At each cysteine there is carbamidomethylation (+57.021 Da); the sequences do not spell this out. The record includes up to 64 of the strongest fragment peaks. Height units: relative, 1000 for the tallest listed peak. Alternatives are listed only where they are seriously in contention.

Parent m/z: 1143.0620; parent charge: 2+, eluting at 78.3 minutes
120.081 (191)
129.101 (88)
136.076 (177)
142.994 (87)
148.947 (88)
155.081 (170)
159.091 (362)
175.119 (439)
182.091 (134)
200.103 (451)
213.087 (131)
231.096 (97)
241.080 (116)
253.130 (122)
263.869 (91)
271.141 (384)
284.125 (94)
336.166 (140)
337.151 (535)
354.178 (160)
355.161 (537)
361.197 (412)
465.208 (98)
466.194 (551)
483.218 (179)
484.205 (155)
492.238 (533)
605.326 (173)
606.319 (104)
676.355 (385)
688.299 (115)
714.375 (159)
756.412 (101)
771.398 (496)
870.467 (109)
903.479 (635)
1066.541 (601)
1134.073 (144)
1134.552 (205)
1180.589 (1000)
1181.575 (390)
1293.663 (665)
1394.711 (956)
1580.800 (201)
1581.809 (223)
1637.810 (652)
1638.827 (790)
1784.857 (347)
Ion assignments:
| m/z | ion |
|---|---|
| 175.119 | y1 |
| 361.197 | y2 |
| 492.238 | y3 |
| 605.326 | y4 |
| 676.355 | y5 |
| 903.479 | y8 |
| 1066.541 | y9 |
| 1180.589 | y10 |
| 1293.663 | y11 |
| 1394.711 | y12 |
| 1580.800 | y13 |
| 1637.810 | y14 |
| 200.103 | b2 |
| 271.141 | b3 |
| 182.091 | b2-H2O |
| 253.130 | b3-H2O |
| 354.178 | b4-H2O |
| 355.161 | b4-NH3 |
| 483.218 | b5-H2O |
| 484.205 | b5-NH3 |
| 688.299 | b7-NH3 |
| 1134.073 | prec-H2O(2+) |
| 1134.552 | prec-NH3(2+) |
| 213.087 | internal TE-H2O |
| 231.096 | internal TE |
| 120.081 | Imm-F |
| 136.076 | Imm-Y |
| 159.091 | Imm-W |
| 1581.809 | y13 iso1 |
Putative peptide: QAATEFGWTLNYGGIALMWR
Estimated confidence: 0.99
Chemical formula: C106H153N27O28S
Calculated monoisotopic mass: 2284.1099 Da
Precursor error: -0.2 ppm
Intensity explained: 70%
Bonds covered: 14 of 19
Source protein: 6-phosphogluconate dehydrogenase, decarboxylating (PGD, P52209)
Position in protein: 344-363
Species: Homo sapiens
Measured neutral mass: 2284.109 Da

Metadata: The analysed material came from Homo sapiens. Recorded for this sample: run type: fraction series; material: kidney cortex biopsy, pooled; fraction: gel slice 14. Peptides were produced with trypsin as the protease. Instrument for these spectra: Q Exactive HF.